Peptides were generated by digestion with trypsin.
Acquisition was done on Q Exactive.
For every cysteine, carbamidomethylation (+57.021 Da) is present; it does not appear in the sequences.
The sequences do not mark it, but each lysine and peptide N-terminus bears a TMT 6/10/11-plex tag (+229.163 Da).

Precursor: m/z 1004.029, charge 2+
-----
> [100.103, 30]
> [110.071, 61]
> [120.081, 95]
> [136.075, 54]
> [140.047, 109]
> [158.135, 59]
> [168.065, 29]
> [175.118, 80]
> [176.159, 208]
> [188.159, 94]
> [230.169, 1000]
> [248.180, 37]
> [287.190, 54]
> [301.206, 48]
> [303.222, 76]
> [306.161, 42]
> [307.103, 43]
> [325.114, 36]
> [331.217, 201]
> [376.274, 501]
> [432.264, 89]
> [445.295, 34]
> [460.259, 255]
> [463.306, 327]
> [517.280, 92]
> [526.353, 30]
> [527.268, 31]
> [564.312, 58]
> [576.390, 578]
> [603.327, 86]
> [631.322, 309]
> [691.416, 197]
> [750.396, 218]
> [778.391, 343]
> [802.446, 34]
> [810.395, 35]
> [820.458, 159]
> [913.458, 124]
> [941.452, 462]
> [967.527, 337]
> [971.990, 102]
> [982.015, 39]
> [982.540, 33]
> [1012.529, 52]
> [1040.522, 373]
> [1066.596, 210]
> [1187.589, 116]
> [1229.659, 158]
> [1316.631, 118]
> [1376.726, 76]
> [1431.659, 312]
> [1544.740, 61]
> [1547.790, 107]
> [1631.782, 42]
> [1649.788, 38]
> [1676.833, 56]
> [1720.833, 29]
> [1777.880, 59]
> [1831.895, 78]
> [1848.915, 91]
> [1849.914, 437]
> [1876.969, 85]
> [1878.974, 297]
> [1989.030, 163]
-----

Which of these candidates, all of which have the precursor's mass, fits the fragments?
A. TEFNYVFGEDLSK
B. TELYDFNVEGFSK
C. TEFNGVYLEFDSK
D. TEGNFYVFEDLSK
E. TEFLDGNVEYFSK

D, that is, TEGNFYVFEDLSK.

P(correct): 99%
What each peak is:
120.081,immonium F
136.075,immonium Y
230.169,whole tag
303.222,a1
331.217,b1
376.274,y1
432.264,a2
445.295,y2-H2O
460.259,b2
463.306,y2
517.280,b3
576.390,y3
603.327,a4
631.322,b4
691.416,y4
750.396,a5
778.391,b5
802.446,y5-H2O
820.458,y5
913.458,a6
941.452,b6
967.527,y6
1012.529,a7
1040.522,b7
1066.596,y7
1187.589,b8
1229.659,y8
1316.631,b9
1376.726,y9
1431.659,b10
1544.740,b11
1547.790,y11
1631.782,b12
1676.833,y12